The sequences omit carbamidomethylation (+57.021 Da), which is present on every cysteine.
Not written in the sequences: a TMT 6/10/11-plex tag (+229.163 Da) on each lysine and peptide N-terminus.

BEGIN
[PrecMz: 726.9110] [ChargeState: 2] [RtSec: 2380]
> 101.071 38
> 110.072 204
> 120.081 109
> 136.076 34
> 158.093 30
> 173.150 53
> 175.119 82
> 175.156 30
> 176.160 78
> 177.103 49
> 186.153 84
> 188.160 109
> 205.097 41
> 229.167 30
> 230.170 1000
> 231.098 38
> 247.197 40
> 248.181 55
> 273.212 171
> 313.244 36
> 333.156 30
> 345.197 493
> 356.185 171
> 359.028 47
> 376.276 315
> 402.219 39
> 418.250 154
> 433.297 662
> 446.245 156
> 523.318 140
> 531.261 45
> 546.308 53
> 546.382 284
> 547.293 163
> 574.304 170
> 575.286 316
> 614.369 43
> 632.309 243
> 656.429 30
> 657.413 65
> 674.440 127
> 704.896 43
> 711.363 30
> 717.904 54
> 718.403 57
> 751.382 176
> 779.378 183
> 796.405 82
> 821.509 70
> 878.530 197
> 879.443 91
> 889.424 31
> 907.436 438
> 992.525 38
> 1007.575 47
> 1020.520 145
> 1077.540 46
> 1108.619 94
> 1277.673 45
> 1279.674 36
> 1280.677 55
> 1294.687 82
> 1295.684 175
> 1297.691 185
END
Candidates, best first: {"DTEGFQIGK": "high"}
Molecular formula: C59[13C]8H107N13[15N]2O20 | Precursor error: +3.3 ppm | Share of listed intensity explained: 71% | Bonds covered: 8 of 8 | Organism: Mus musculus | Residues the ladder does not order: none
Fragment ions: 101.071 is Imm-Q | 120.081 is Imm-F | 177.103 is int(GF-CO) | 205.097 is int(GF) | 230.170 is cleaved tag | 231.098 is int(TE) | 333.156 is int(GFQ) | 345.197 is b1 | 376.276 is y1 | 418.250 is a2 | 433.297 is y2 | 446.245 is b2 | 546.382 is y3 | 547.293 is a3 | 575.286 is b3 | 632.309 is b4 | 656.429 is y4-H2O | 657.413 is y4-NH3 | 674.440 is y4 | 717.904 is parent-H2O^2 | 718.403 is parent-H2O^2 isotope | 751.382 is a5 | 779.378 is b5 | 821.509 is y5 | 878.530 is y6 | 879.443 is a6 | 889.424 is b6-H2O | 907.436 is b6 | 992.525 is a7 | 1007.575 is y7 | 1020.520 is b7 | 1077.540 is b8 | 1108.619 is y8

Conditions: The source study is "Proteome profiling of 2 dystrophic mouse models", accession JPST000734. The sample was prepared from Mus musculus. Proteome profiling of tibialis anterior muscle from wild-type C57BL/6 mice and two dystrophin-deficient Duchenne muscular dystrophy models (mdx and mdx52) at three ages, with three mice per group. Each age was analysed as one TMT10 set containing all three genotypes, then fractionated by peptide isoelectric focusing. Recorded for this sample: strain: C57BL/6 background; material: tibialis anterior muscle; health: mixed: healthy and Duchenne muscular dystrophy models; time: 80 weeks of age; multiplexed genotypes: wild type, mdx, mdx52 (3 mice each); fraction: IEF fraction 35. Protease used: trypsin. Recorded with HCD fragmentation (instrument: Q Exactive).